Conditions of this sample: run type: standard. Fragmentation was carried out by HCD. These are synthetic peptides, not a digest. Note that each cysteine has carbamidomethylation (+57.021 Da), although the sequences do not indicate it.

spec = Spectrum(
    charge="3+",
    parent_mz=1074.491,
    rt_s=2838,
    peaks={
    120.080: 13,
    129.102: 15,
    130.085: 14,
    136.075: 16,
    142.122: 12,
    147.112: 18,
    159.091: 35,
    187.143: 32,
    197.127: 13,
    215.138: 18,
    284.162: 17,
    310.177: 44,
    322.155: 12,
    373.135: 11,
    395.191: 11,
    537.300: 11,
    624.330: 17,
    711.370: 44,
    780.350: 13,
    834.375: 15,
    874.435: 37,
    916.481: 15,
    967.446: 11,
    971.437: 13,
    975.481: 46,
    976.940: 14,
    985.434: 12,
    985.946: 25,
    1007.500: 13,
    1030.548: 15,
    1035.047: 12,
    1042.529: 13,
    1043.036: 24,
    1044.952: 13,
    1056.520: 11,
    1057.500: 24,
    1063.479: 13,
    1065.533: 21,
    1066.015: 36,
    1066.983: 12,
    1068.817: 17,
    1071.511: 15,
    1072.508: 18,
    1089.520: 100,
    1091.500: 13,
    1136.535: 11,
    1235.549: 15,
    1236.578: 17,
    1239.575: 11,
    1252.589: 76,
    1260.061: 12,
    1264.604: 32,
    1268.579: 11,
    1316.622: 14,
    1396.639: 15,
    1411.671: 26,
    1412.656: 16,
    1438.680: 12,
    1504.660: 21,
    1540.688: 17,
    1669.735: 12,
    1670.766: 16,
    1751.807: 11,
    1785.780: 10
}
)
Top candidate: LTSECIFREQFEENWYNTYSSNIYK
P(correct): 99%
Modifications: only the fixed ones | Chemical formula: C145H205N35O47S | Theoretical neutral mass: 3220.4448 Da | Matched intensity: 63% | Observed mass: 3220.451 Da | Order not shown by the fragments: L1-T2, S3-R8, N22-I23
Peak identities:
120.080 → imm(F)
129.102 → y1-H2O
130.085 → y1-NH3
136.075 → imm(Y)
147.112 → y1
159.091 → imm(W)
187.143 → a2
197.127 → b2-H2O
215.138 → b2
284.162 → b3-H2O
310.177 → y2
373.135 → int. EEN
537.300 → y4
624.330 → y5
711.370 → y6
874.435 → y7
975.481 → y8
976.940 → b15-NH3 2+
985.434 → b15 2+
1007.500 → b8
1066.983 → b16 2+
1068.817 → prec-NH3 3+
1071.511 → y9-H2O
1072.508 → y9-NH3
1089.520 → y9
1136.535 → b9
1235.549 → y10-NH3
1252.589 → y10
1264.604 → b10
1411.671 → b11
1438.680 → y11
1540.688 → b12
1669.735 → b13